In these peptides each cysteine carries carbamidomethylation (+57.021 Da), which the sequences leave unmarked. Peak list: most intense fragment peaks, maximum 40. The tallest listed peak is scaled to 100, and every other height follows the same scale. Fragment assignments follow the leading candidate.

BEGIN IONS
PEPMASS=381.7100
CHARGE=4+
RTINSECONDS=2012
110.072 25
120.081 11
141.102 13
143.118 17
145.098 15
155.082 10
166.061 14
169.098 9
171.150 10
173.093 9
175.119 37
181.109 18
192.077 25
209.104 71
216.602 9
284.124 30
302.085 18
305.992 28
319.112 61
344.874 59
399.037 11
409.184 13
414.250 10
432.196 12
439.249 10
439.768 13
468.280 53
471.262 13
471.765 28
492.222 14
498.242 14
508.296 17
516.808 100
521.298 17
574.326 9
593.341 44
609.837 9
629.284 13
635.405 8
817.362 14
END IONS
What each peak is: 175.119 y1 +R, 635.405 y5, 439.768 y7^2 +SR, 468.280 y8^2 +G, 516.808 y9^2 +P, 344.874 y9^3, 574.326 y10^2 +D, 609.837 y11^2 +A, 439.249 y12^3 +P, 209.104 b2 +AH, 492.222 b5 +PAD, 508.296 y9-17^2, 181.109 a2, 141.102 internal PA-28, 155.082 internal PG, 169.098 internal PA, 284.124 internal PAD, 110.072 imm(H)
Best match: AHPADPGSRPHLIR (0.99)
Modifications: none | Formula: C66H106N24O18 | Monoisotopic mass: 1522.8117 Da | Bond coverage: 8 of 13 | Order not fixed by the main ion series: A1-H2, S8-R9, P10-I13

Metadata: The sample derives from Homo sapiens. The fragmentation method was HCD.